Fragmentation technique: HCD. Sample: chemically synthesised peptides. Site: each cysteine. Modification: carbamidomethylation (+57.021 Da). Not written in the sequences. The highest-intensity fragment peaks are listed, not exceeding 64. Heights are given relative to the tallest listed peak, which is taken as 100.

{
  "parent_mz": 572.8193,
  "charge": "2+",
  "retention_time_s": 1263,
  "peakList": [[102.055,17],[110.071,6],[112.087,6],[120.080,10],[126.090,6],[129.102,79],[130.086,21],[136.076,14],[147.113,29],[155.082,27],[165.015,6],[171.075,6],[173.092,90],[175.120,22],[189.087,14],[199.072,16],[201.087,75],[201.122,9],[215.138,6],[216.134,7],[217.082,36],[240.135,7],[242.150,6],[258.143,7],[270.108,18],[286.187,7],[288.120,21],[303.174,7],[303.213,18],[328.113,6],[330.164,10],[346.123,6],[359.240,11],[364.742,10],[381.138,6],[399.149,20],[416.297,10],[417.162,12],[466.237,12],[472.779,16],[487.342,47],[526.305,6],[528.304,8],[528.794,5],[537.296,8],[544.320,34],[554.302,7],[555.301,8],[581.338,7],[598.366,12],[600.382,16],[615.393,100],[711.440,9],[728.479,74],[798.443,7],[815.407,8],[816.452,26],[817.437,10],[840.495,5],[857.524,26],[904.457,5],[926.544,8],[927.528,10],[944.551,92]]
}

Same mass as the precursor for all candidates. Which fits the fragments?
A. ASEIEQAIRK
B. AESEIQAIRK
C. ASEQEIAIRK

The peptide is AESEIQAIRK (B). b and y ion matches: 8 for A, 13 for B and 7 for C.

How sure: 99%
Annotation: 102.06: imm(E) | 112.09: imm(R-NH3) | 129.10: y1-H2O | 130.09: y1-NH3 | 147.11: y1 | 173.09: a2 | 189.09: int(ES-CO) | 199.07: int(ES-H2O) | 201.09: b2 | 217.08: int(ES) | 242.15: int(IQ) | 270.11: b3-H2O | 286.19: y2-NH3 | 288.12: b3 | 303.21: y2 | 328.11: int(ESE-H2O) | 330.16: int(SEI) | 346.12: int(ESE) | 364.74: y6^2 | 399.15: b4-H2O | 416.30: y3 | 417.16: b4 | 472.78: y8^2 | 537.30: y9^2 | 598.37: y5-NH3 | 615.39: y5 | 728.48: y6 | 840.50: y7-NH3 | 857.52: y7 | 926.54: y8-H2O | 927.53: y8-NH3 | 944.55: y8